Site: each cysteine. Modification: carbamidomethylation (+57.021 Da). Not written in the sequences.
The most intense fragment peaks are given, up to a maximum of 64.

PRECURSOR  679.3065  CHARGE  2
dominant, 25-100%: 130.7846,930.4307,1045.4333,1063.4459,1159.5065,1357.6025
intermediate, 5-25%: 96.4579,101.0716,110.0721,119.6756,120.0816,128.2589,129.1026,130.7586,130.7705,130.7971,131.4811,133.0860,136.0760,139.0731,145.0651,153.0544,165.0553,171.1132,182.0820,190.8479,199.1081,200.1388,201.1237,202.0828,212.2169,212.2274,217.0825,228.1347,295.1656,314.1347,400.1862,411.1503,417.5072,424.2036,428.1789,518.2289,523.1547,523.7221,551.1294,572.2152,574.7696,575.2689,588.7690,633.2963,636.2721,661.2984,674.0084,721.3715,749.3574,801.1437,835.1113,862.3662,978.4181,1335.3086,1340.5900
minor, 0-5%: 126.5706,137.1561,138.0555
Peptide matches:
1. PTDNPEAHSNLY - 0.99
Chemical formula: C58H84N16O22
Theoretical neutral mass: 1356.5946 Da
Share of listed intensity explained: 54%
Backbone bonds with an ion: 7 of 11
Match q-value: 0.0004
Protein: Mitogen-activated protein kinase kinase kinase kinase 2 (MAP4K2, Q12851)
Location: 800-811
Species: Homo sapiens
Precursor neutral mass: 1356.598 Da
Labelled peaks:
- b10, 1063.45
- p, 1357.60
- y8, 930.43
- y10, 1159.51
- b10-H2O, 1045.43
- b2, 199.11
- a2, 171.11
- b4, 428.18
- imm Y, 136.08
- b8, 862.37
- y5, 633.30
- y1, 182.08
- b3, 314.13
- a4, 400.19
- y2, 295.17
- b11²⁺, 588.77
- imm H, 110.07
- PEAHSN internal, 636.27
- NL internal, 228.13
- SN internal, 202.08
- b4-NH3, 411.15
- NL-CO internal, 200.14
- TD internal, 217.08

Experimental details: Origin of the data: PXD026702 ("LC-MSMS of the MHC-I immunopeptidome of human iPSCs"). The sample analysed here came from Homo sapiens. The study profiles MHC class I-presented peptides of human induced pluripotent stem cells to find pluripotency-associated peptides that could serve as shared tumor-specific antigens. Three iPSC lines were analysed either untreated or after interferon gamma treatment to raise MHC-I levels, each in two technical injections. Sample preparation did not include digestion with a protease. The experiment used Q Exactive HF as its mass spectrometer.